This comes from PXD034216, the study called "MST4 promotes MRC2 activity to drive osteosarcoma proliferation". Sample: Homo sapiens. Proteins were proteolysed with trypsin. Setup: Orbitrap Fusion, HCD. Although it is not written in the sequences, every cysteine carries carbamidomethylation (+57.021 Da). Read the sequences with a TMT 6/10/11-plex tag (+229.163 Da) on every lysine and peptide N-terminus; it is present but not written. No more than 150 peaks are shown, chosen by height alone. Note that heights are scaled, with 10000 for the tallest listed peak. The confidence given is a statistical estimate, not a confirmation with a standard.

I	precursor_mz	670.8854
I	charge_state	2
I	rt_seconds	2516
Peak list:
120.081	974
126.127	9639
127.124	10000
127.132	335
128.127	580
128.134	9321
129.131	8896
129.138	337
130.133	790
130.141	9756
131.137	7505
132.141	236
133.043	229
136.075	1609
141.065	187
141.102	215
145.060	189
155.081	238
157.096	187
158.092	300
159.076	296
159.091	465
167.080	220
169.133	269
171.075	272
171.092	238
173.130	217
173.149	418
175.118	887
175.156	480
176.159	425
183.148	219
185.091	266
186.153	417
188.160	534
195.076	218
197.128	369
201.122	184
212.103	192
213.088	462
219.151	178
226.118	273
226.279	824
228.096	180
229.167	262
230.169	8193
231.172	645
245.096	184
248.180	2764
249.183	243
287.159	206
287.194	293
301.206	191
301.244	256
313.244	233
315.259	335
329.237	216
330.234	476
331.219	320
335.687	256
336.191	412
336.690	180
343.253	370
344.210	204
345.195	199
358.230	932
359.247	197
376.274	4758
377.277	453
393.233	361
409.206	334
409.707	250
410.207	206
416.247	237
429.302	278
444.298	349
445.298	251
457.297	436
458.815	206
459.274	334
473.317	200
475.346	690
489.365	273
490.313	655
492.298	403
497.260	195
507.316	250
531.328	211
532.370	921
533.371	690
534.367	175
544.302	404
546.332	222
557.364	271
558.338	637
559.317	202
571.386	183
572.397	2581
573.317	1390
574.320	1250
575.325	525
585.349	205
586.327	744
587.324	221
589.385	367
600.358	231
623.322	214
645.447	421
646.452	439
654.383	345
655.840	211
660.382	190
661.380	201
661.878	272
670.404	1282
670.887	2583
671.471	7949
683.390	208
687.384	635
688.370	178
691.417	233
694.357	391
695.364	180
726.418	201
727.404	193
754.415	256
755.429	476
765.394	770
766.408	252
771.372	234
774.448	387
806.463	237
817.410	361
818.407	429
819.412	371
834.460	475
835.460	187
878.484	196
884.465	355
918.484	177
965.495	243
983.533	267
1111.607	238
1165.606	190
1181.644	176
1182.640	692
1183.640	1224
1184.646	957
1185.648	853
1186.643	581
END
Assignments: 376.274 -> y1; 507.316 -> y2; 654.383 -> y3; 755.429 -> y4; 884.465 -> y5; 983.533 -> y6; 287.194 -> b1; 358.230 -> b2; 457.297 -> b3; 687.384 -> b5; 834.460 -> b6; 965.495 -> b7; 359.247 -> y1-NH3; 330.234 -> a2; 429.302 -> a3; 806.463 -> a6; 661.878 -> precursor-H2O++; 670.887 -> precursor++; 120.081 -> immonium F; 230.169 -> cleaved tag; 126.127 -> reporter; 127.124 -> reporter; 127.132 -> reporter; 128.127 -> reporter; 128.134 -> reporter; 129.131 -> reporter; 129.138 -> reporter; 130.133 -> reporter; 130.141 -> reporter; 131.137 -> reporter; 132.141 -> reporter 13C; 231.172 -> cleaved tag 13C; 377.277 -> y1 13C; 835.460 -> b6 13C
Leading candidate: GAVETFMK
Confidence: 0.99
Other contenders: nothing close
Modifications: only the fixed ones | Formula: C55[13C]8H103N11[15N]2O16S | Explained intensity: 59% | Bonds covered: 7 of 7 | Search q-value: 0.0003 | Species: Homo sapiens | Measured neutral mass: 1339.756 Da